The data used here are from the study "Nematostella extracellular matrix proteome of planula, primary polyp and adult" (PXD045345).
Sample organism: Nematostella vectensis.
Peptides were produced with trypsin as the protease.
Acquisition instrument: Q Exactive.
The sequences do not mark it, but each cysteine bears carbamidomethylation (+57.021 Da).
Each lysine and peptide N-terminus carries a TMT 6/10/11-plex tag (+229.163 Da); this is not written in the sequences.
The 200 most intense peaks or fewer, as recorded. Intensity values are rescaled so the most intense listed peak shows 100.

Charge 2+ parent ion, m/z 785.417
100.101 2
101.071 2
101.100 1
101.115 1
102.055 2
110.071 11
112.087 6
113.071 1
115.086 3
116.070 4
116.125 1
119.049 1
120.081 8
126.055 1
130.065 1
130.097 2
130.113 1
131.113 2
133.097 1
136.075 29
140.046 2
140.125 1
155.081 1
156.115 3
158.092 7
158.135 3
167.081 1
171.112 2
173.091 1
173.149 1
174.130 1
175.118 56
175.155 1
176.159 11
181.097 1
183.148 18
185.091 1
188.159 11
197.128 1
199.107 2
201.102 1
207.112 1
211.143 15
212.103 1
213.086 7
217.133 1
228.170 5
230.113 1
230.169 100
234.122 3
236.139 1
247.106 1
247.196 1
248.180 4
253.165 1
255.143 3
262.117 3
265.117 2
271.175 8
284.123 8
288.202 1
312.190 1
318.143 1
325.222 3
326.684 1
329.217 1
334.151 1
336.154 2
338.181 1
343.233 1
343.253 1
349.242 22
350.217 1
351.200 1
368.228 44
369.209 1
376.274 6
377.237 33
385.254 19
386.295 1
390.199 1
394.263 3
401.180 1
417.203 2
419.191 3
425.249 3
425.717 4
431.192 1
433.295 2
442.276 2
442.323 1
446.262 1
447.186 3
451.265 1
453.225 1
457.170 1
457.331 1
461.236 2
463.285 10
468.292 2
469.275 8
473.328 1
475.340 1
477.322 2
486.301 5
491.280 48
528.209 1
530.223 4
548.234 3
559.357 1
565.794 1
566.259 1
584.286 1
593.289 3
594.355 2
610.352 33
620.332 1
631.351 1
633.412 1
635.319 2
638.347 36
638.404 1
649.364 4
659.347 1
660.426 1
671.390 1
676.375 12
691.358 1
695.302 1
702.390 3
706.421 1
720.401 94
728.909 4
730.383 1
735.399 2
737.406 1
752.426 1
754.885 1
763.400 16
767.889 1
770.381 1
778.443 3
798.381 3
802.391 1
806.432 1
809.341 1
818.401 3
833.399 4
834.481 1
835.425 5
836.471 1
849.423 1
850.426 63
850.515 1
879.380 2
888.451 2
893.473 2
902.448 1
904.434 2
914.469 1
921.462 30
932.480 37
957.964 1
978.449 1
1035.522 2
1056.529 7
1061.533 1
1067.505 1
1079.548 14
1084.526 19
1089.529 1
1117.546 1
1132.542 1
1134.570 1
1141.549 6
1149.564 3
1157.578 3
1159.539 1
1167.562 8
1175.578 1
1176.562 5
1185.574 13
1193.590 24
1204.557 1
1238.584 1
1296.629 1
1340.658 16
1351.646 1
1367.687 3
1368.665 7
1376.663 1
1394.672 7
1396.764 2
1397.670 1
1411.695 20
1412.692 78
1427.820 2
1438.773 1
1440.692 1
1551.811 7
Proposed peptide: FNFPDAYTPIR
How sure: secure, 99%
Modifications: only the fixed ones
Matched intensity: 69%
Cleavages seen: 10 of 10
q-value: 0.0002
Source protein: Signal peptidase complex subunit 3 (NEMVEDRAFT_v1g94933, A7RVL8)
Protein positions: 169-179
Protein's organism: Nematostella vectensis
Order not fixed by the main ion series: none
Assigned peaks: 175.12 y1 | 288.20 y2 | 385.25 y3 | 486.30 y4 | 649.36 y5 | 720.40 y6 | 835.43 y7 | 932.48 y8 | 1079.55 y9 | 1193.59 y10 | 377.24 b1 | 491.28 b2 | 638.35 b3 | 735.40 b4 | 850.43 b5 | 921.46 b6 | 1084.53 b7 | 1185.57 b8 | 158.09 y1-17 | 271.18 y2-17 | 368.23 y3-17 | 468.29 y4-18 | 469.28 y4-17 | 631.35 y5-18 | 702.39 y6-18 | 818.40 y7-17 | 914.47 y8-18 | 1061.53 y9-18 | 1175.58 y10-18 | 1176.56 y10-17 | 620.33 b3-18 | 833.40 b5-17 | 904.43 b6-17 | 1067.51 b7-17 | 1167.56 b8-18 | 349.24 a1 | 463.29 a2 | 610.35 a3 | 893.47 a6 | 1056.53 a7 | 1157.58 a8 | 171.11 internal TP-28 | 181.10 internal TP-18 | 183.15 internal PI-28 | 185.09 internal PD-28 | 199.11 internal TP | 211.14 internal PI | 213.09 internal PD | 234.12 internal NF-28 | 247.11 internal YT-18 | 262.12 internal NF | 265.12 internal YT | 284.12 internal PDA | 312.19 internal TPI | 318.14 internal AYT-18 | 336.15 internal AYT | 431.19 internal FPDA | 447.19 internal PDAY | 548.23 internal PDAYT | 112.09 Imm-R-17 | 120.08 Imm-F | 136.08 Imm-Y | 230.17 whole tag